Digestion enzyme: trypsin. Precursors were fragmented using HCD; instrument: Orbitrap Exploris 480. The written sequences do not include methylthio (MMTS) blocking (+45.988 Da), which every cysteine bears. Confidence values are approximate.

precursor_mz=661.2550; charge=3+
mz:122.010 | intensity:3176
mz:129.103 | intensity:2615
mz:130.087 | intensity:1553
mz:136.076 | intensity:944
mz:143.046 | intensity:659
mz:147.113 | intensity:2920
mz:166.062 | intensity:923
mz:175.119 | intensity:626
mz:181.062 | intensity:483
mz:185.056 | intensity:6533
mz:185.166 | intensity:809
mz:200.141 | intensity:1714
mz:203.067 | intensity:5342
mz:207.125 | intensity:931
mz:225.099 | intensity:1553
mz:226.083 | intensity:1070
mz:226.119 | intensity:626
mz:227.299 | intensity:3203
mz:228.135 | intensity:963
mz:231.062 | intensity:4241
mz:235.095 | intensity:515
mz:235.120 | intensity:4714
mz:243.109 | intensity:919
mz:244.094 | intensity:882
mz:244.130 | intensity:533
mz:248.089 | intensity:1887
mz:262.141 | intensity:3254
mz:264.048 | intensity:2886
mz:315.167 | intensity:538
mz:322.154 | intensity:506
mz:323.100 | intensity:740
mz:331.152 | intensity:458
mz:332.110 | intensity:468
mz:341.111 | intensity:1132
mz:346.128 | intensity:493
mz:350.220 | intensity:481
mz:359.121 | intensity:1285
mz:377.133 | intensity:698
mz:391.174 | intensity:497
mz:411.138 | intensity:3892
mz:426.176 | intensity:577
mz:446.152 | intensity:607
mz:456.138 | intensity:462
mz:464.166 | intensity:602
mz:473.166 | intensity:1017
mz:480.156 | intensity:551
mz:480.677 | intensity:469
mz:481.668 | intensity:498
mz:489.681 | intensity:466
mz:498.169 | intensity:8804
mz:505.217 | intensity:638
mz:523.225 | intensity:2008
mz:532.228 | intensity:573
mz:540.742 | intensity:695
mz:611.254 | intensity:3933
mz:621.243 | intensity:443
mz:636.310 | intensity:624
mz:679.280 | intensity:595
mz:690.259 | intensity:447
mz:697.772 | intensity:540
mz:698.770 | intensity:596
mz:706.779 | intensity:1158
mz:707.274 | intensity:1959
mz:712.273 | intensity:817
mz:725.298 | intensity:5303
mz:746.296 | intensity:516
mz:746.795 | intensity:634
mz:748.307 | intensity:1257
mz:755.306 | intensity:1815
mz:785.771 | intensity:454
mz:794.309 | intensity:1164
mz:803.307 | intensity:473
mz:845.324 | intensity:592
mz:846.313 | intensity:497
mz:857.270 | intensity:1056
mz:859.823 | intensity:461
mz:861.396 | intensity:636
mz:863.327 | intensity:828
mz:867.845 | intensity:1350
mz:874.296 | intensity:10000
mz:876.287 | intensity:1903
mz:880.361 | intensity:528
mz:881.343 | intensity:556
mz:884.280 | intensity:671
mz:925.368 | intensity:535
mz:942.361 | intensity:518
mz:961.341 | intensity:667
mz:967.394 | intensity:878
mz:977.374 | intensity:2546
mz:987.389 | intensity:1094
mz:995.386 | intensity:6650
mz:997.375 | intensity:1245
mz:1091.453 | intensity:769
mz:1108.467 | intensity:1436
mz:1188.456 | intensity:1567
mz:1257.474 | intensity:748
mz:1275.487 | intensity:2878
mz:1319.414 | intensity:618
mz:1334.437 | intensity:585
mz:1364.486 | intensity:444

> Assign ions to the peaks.
y1 (147.113); y2 (262.141); y3 (411.138); y4 (498.169); y5 (611.254); y6 (725.298); y7 (874.296); y8 (987.389); y10 (1188.456); y11 (1275.487); y12++ (706.779); y13++ (755.306); b2 (231.062); b3 (359.121); b4 (473.166); b6 (707.274); b7 (794.309); b8 (881.343); b9 (995.386); b10 (1108.467); b11 (1257.474); y1-H2O (129.103); y1-NH3 (130.087); y2-H2O (244.130); y4-H2O (480.156); y7-NH3 (857.270); y12-H2O++ (697.772); y13-H2O++ (746.296); y13-NH3++ (746.795); y15-NH3++ (867.845); b3-H2O (341.111); b4-NH3 (456.138); b8-H2O (863.327); b9-H2O (977.374); b9-NH3++ (489.681); b10-NH3 (1091.453); a2 (203.067); a6 (679.280); a9 (967.394); internal NI-CO (200.141); internal PH-CO (207.125); internal HS (225.099); internal NI (228.135); internal PH (235.120); internal QN (243.109); internal DQ (244.094); internal CN (264.048); internal SNI (315.167); internal PHS (322.154); internal NIC (377.133); internal HSSN (426.176); internal SNIC (464.166); internal PHSSN (523.225); internal PHSSNI (636.310)

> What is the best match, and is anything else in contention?
DDQNPHSSNICNISCDK (confident)

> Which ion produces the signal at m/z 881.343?
The peak at m/z 881.343 is the ion b8, which here means the first 8 residues (DDQNPHSS), charge 1+.

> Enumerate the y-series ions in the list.
y1, y2, y3, y4, y5, y6, y7, y8, y10, y11, y12 and y13.

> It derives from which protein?
Alpha-lactalbumin (LALBA, P00711, Bos taurus), residues 82 to 98.